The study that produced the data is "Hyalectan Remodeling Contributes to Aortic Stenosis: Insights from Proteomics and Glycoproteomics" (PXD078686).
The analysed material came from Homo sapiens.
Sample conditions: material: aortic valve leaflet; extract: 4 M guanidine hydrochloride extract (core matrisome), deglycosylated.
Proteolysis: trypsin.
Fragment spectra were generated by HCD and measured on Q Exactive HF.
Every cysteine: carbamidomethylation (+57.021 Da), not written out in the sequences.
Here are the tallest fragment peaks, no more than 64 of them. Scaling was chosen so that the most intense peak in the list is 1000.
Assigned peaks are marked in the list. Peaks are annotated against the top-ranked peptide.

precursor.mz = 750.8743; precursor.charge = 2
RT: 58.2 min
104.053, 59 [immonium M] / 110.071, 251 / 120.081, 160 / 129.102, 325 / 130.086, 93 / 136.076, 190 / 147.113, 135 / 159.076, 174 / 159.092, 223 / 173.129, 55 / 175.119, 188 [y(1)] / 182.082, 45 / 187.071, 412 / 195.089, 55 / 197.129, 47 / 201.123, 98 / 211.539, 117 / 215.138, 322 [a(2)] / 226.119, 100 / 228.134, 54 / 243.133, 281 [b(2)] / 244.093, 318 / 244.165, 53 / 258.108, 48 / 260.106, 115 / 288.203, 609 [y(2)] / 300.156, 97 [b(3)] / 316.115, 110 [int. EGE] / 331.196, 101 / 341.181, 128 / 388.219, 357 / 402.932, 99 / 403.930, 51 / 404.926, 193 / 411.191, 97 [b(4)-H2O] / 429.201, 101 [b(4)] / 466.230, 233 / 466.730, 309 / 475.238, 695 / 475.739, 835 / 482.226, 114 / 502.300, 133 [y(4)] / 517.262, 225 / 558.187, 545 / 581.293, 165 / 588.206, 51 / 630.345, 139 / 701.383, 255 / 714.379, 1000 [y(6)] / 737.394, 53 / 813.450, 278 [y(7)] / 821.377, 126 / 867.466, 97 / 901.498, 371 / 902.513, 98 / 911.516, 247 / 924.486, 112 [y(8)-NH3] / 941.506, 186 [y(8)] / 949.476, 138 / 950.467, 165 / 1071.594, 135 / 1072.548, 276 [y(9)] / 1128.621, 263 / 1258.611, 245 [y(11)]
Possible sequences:
1. IEGEMQVPDVDIR: 99%
Modified residues: none | Formula: C63H105N17O23S | Calculated monoisotopic mass: 1499.7290 Da | Error: +3.4 ppm | Matched intensity: 31% | Source protein: Neuroblast differentiation-associated protein AHNAK (AHNAK, Q09666) | Position in protein: 1092-1104 | Neutral mass: 1499.734 Da